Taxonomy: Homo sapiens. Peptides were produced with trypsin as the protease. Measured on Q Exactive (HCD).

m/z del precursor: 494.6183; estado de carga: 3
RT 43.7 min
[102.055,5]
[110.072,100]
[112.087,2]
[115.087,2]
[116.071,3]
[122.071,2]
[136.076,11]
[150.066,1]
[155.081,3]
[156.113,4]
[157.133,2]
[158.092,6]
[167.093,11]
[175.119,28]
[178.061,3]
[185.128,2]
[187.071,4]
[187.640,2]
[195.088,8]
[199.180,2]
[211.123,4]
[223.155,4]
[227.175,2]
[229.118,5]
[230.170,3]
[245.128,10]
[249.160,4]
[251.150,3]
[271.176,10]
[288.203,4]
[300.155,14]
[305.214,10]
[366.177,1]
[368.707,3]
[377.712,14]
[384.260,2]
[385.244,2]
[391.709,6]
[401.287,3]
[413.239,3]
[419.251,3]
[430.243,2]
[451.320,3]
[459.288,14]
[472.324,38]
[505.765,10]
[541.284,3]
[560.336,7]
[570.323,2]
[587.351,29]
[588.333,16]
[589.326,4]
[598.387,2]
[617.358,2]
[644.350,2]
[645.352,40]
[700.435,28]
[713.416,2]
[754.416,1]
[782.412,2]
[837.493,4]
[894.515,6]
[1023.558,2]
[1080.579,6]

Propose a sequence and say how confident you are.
{"[TMTpro]-PGEGHLDALLR": 0.99}

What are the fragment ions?
* 102.055 = imm E
* 110.072 = imm H
* 112.087 = imm R-NH3
* 157.133 = AL-CO internal
* 158.092 = y(1)-NH3+
* 167.093 = GH-CO internal
* 175.119 = y(1)+
* 185.128 = AL internal
* 187.071 = GE internal
* 195.088 = GH internal
* 199.180 = LL-CO internal
* 223.155 = HL-CO internal
* 227.175 = LL internal
* 229.118 = LD internal
* 251.150 = HL internal
* 271.176 = y(2)-NH3+
* 288.203 = y(2)+
* 300.155 = LDA internal
* 305.214 = whole tag
* 366.177 = HLD internal
* 384.260 = y(3)-NH3+
* 391.709 = b(5)++
* 401.287 = y(3)+
* 413.239 = LDAL internal
* 419.251 = y(7)++
* 459.288 = b(2)+
* 472.324 = y(4)+
* 505.765 = b(7)++
* 541.284 = b(8)++
* 560.336 = a(3)+
* 570.323 = b(3)-H2O+
* 587.351 = y(5)+
* 588.333 = b(3)+
* 617.358 = a(4)+
* 645.352 = b(4)+
* 700.435 = y(6)+
* 754.416 = a(5)+
* 782.412 = b(5)+
* 837.493 = y(7)+
* 894.515 = y(8)+
* 1023.558 = y(9)+
* 1080.579 = y(10)+

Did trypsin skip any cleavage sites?
Zero.

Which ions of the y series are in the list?
y1, y2, y3, y4, y5, y6, y7, y8, y9 and y10.

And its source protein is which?
Puromycin-sensitive aminopeptidase (NPEPPS, P55786), residues 696 to 706.

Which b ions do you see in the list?
b2, b3, b4, b5, b7 and b8.